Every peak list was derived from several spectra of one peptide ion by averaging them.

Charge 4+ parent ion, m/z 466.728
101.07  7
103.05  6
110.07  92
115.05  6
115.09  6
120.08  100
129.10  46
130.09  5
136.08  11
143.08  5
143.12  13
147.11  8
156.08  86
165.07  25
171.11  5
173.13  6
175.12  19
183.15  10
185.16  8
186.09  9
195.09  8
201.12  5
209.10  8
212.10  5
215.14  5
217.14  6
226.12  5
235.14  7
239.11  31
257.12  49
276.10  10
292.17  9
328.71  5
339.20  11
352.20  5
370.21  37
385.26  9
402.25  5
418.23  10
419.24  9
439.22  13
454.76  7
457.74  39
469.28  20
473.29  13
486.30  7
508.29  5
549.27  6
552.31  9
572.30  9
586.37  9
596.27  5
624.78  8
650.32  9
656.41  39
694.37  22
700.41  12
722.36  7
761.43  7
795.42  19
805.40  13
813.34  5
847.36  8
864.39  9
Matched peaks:
mz,ion
156.08,y1+
257.12,y2+
370.21,y3+
469.28,y4+
235.14,y4++
572.30,b5+
847.36,b7+
596.27,b10++
624.78,b11++
239.11,y2-H2O+
352.20,y3-H2O+
339.20,b3-NH3+
215.14,IT internal
110.07,imm H
120.08,imm F
Proposed peptides: {"KINTDC[Carbamidomethyl]DKTDGFVITH": "99%"}
Molecular formula: C79H126N22O28S
Calculated mass: 1862.8833 Da
Share of listed intensity explained: 47%
Bond coverage: 8 of 15
Protein: L-asparaginase 2 (ansB, P00805)
Position in protein: 94-109
Species: Escherichia coli
Order not fixed by the main ion series: K1-D5, C6-D7, K8-D10

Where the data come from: Sample: Escherichia coli. Peptide fragmentation: HCD.